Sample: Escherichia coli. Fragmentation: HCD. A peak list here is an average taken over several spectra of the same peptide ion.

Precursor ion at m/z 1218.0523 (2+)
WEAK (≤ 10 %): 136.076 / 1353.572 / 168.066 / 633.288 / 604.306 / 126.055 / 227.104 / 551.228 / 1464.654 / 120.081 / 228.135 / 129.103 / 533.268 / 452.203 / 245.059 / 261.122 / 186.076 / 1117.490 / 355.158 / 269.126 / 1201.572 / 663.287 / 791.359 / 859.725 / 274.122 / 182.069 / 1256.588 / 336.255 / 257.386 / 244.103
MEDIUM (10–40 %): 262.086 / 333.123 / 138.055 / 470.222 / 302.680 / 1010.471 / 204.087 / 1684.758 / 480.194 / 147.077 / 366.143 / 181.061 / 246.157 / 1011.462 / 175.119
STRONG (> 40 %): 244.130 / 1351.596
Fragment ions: 175.119 (y1+ +R), 246.157 (y2+ +A), 533.268 (y5+ +GTE), 604.306 (y6+ +A), 1010.471 (y9+ +GWY), 1351.596 (y12+ +PED), 1684.758 (y15+ +GYI), 262.086 (b2+ +NM[+15.9949]), 333.123 (b3+ +A), 480.194 (b4+ +F), 551.228 (b5+ +A), 245.059 (b2-NH3+), 269.126 (b3-CH4SO+), 452.203 (a4+), 366.143 (M[+15.9949]AF internal), 120.081 (F immonium), 136.076 (Y immonium), 1011.462 (y9+ 13C)
Top candidate: NM[+15.9949]AFASIGYIPEDGWYAGTEAR
Estimated probability: 99%
Modifications: oxidation on M2; Molecular formula: C109H155N27O35S; Backbone bonds with an ion: 11 of 21; Order taken from the database: N1-M2, S6-I7, G8-I10, P11-D13, G14-Y16, G18-E20